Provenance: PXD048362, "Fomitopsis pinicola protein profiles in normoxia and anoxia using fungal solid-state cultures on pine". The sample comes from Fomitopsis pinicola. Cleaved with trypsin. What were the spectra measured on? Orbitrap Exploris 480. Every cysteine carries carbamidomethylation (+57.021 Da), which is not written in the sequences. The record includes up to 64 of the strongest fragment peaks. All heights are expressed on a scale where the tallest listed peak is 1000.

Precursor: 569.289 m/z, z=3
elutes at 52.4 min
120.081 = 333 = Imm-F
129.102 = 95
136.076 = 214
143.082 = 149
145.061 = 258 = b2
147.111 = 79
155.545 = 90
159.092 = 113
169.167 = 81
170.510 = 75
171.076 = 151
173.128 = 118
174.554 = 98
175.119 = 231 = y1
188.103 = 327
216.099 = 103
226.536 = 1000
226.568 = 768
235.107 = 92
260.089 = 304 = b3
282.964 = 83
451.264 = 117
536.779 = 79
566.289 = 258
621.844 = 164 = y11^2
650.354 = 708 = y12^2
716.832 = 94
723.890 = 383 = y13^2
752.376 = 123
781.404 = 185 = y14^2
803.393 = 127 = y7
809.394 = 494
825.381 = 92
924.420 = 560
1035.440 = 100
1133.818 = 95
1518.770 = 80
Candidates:
1) SGDFGGIRLPETETAR	0.90
Modified residues: none
Molecular formula: C72H116N22O26
Theoretical neutral mass: 1704.8431 Da
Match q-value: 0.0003
Order not fixed by the main ion series: S1-G2, G6-L9, P10-A15
Probably co-isolated: NTDGWDIYR (2+), giving b2 = 216.099, y3 = 451.264, y5 = 752.376, y6 = 809.394, y7 = 924.420